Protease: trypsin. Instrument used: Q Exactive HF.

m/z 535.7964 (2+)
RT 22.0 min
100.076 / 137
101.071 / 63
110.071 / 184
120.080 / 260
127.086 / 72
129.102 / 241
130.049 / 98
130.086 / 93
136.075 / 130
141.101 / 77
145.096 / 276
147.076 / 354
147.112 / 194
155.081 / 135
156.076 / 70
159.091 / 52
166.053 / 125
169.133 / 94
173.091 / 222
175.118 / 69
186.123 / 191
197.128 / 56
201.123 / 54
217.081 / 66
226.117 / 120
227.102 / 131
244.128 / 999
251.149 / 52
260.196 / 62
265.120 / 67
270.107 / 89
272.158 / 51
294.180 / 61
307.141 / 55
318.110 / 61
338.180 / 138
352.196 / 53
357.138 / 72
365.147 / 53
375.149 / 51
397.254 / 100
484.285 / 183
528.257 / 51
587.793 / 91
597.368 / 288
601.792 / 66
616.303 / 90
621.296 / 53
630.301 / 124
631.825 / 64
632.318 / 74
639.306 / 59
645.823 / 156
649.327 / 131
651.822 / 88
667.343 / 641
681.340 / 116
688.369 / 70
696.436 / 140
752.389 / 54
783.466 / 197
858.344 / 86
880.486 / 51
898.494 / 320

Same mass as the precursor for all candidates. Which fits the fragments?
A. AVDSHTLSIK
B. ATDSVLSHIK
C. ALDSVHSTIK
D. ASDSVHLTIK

B, that is, ATDSVLSHIK.

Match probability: 0.99
What each peak is: 147.112 y1+, 260.196 y2+, 397.254 y3+, 484.285 y4+, 597.368 y5+, 696.436 y6+, 783.466 y7+, 898.494 y8+, 173.091 b2+, 375.149 b4+, 129.102 y1-H2O+, 130.086 y1-NH3+, 880.486 y8-H2O+, 155.081 b2-H2O+, 270.107 b3-H2O+, 357.138 b4-H2O+, 145.096 a2+, 338.180 int LSH, 110.071 H immonium